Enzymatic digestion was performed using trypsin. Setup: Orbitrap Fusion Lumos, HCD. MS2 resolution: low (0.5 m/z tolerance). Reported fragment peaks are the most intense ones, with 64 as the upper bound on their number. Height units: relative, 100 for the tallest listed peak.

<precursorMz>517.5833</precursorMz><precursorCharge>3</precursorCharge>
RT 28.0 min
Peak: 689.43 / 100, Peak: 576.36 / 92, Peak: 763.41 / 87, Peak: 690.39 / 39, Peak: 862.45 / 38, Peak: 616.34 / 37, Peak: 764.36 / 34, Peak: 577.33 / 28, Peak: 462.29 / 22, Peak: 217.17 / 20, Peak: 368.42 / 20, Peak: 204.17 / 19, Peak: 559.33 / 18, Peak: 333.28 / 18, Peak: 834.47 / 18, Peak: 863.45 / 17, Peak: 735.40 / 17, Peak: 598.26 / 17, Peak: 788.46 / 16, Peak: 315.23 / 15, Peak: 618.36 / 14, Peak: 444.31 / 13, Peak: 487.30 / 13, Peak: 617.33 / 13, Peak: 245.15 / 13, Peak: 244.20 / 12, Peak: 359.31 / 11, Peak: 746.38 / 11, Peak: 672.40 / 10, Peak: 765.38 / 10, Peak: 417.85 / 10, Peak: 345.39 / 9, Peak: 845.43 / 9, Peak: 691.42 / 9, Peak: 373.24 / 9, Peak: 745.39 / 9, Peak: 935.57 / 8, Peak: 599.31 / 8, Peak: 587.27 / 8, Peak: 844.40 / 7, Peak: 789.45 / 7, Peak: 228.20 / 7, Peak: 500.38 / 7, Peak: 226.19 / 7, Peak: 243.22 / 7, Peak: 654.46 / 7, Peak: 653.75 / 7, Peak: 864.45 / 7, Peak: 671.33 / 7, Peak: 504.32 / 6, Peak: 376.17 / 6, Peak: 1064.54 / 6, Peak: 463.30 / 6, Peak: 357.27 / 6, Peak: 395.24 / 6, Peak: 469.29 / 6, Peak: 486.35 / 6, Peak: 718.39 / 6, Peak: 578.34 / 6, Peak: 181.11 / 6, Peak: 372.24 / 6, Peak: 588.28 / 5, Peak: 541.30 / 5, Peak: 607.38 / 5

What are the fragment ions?
204.17: y2, 333.28: y3, 462.29: y4, 576.36: y5, 689.43: y6, 345.39: y6++, 788.46: y7, 935.57: y8, 1064.54: y9, 718.39: y12++, 245.15: b2, 359.31: b3, 487.30: b4, 244.20: b4++, 616.34: b5, 763.41: b6, 862.45: b7, 315.23: y3-H2O, 444.31: y4-H2O, 559.33: y5-NH3, 672.40: y6-NH3, 469.29: b4-H2O, 598.26: b5-H2O, 745.39: b6-H2O, 746.38: b6-NH3, 373.24: b6-H2O++, 844.40: b7-H2O, 845.43: b7-NH3, 217.17: a2, 463.30: y4 isotope, 577.33: y5 isotope, 617.33: b5 isotope, 690.39: y6 isotope, 764.36: b6 isotope, 789.45: y7 isotope, 863.45: b7 isotope

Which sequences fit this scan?
DENKEFVLNEEGK (confidence 99%)

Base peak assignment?
Ion y6 is the peak at m/z 689.43: the last 6 residues (LNEEGK), charge 1+.

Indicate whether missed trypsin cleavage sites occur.
Yes; the enzyme missed 1, after K4.